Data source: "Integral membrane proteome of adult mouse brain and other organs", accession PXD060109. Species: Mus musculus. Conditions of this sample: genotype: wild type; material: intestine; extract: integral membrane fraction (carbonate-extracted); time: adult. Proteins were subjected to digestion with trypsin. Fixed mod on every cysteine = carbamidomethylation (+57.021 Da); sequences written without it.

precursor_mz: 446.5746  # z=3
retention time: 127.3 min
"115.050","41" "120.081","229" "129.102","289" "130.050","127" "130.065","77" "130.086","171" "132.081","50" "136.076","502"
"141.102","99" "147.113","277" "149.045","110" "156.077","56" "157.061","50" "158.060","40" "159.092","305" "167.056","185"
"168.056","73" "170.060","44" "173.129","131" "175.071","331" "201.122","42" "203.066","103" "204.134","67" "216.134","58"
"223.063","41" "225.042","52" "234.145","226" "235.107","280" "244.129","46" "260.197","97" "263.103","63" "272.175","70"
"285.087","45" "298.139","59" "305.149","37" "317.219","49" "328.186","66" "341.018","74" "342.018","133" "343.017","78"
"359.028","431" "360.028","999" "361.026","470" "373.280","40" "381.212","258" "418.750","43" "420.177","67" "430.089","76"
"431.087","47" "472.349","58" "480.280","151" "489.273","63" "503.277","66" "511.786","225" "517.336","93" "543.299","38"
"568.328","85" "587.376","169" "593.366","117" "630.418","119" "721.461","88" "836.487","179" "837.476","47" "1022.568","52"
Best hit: DSLWDKLVFSK, 99%
Modifications: none; Chemical formula: C63H96N14O18; Theoretical neutral mass: 1336.7027 Da; Precursor mass error: -0.5 ppm; Protein: Long-chain-fatty-acid--CoA ligase 5 (Acsl5, Q8JZR0); Location: 394-404; Taxon: Mus musculus; Order not fixed by the main ion series: D1-S2
Peak identities:
- y1 +K, 147.11
- y2 +S, 234.15
- y3 +F, 381.21
- y4 +V, 480.28
- y5 +L, 593.37
- y6 +K, 721.46
- y7 +D, 836.49
- y7++, 418.75
- y8 +W, 1022.57
- y8++, 511.79
- y9++ +L, 568.33
- b2 +DS, 203.07
- y1-H2O, 129.10
- y1-NH3, 130.09
- y2-H2O, 216.13
- y8-NH3++, 503.28
- b3-H2O, 298.14
- a2, 175.07
- immonium F, 120.08
- immonium W, 159.09